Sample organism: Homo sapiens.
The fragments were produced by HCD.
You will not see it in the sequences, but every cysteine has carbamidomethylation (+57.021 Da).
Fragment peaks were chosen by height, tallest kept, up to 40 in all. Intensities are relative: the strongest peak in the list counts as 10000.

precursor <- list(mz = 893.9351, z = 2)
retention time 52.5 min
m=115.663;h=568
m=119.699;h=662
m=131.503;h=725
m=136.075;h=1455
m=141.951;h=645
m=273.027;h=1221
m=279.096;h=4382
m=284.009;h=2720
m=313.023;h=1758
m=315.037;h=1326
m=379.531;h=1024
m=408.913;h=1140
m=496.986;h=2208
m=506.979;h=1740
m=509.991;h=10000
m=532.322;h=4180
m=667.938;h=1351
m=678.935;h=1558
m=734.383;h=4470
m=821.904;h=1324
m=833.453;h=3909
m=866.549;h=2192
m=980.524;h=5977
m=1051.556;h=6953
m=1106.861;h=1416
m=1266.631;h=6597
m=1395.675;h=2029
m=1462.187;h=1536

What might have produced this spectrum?
1. YDLESQAFVSDLRPF (99%)

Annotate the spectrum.
532.32 is y4 | 734.38 is y6 | 833.45 is y7 | 980.52 is y8 | 1051.56 is y9 | 1266.63 is y11 | 1395.68 is y12 | 279.10 is b2 | 136.08 is imm Y

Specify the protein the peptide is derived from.
E3 ubiquitin-protein ligase Topors (TOPORS, Q9NS56), residues 329 to 343.

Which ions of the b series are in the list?
b2.